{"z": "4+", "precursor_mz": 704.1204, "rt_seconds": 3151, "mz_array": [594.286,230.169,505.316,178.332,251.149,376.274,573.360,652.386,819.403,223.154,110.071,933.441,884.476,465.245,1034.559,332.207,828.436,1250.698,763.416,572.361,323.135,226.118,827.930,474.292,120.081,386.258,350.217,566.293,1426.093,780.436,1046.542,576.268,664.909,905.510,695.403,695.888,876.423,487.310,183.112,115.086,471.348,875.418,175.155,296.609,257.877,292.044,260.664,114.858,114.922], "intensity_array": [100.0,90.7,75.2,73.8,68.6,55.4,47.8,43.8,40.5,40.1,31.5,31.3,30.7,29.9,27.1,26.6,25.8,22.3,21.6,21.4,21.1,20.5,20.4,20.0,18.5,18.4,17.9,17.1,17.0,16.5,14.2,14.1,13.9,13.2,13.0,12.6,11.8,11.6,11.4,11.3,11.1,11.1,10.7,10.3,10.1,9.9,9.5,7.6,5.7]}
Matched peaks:
  110.071 immonium H
  120.081 immonium F
  223.154 a2
  226.118 PQ internal
  230.169 tag ion
  251.149 b2
  332.207 b3-H2O
  350.217 b3
  376.274 y1
  465.245 b4
  471.348 IK[+229.1629] internal
  487.310 y2-H2O
  505.316 y2
  566.293 a5
  576.268 b5-H2O
  594.286 b5
  652.386 y3
  763.416 y4-NH3
  780.436 y4
  819.403 b7
  827.930 y9(2+)
  828.436 y9(2+) M+1
  884.476 y10(2+)
  933.441 b8
Top candidate: HLVDEPQNLIK[+229.1629]QNC[+57.0215]DQFEK[+229.1629]
Confidence: very high, 99%
Elemental formula: C117[13C]8H199N31[15N]2O38S | Calculated mass: 2812.4584 Da | Mass error: -2.1 ppm | Organism: Bos taurus | Neutral mass: 2812.452 Da | Stretches of unproven order: H1-L2, P6-Q7, K11-D15

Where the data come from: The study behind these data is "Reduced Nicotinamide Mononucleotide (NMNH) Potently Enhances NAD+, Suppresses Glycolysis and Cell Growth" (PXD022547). Source organism: Homo sapiens. Recorded for this sample: material: cultured cells. Digestion enzyme: trypsin. Which instrument and fragmentation? Orbitrap Fusion Lumos and HCD.